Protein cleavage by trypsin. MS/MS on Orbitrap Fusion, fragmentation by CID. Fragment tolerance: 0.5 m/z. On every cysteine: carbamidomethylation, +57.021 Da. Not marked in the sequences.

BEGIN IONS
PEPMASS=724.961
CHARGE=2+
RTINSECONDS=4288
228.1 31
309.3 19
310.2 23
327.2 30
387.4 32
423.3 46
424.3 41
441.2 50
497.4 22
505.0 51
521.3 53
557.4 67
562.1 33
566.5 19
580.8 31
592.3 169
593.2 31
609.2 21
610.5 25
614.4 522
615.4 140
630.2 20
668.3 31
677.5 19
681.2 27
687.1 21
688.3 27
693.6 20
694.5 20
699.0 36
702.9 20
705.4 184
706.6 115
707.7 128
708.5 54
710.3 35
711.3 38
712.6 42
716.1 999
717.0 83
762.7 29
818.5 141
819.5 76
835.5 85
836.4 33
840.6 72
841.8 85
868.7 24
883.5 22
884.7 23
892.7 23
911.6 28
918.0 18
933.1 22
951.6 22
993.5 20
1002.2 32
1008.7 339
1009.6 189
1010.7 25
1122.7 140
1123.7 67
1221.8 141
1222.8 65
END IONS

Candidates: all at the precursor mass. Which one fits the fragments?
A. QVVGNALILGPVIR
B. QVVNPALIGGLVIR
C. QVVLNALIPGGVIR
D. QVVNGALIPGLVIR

The answer is B.

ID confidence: 99%
Identified fragments: p-H2O²⁺ (716.1), y6 (614.4), y10 (1008.7), y10 iso1 (1009.6), b7-NH3 (705.4), b6-NH3 (592.3), y12 (1221.8), b8-NH3 (818.5), y6 iso1 (615.4), y11 (1122.7), b8 (835.5), b8-NH3 iso1 (819.5), y8 (840.6), y11 iso1 (1123.7), y5 (557.4), y12 iso1 (1222.8), b5-NH3 (521.3), y10²⁺ (505.0), b4 (441.2), b4-H2O (423.3), b8 iso1 (836.4), y11²⁺ (562.1), y3 (387.4), b6-NH3 iso1 (593.2), b2 (228.1), b3 (327.2), y9 (911.6), b9 (892.7), b3-NH3 (310.2), b6 (609.2), b3-H2O (309.3)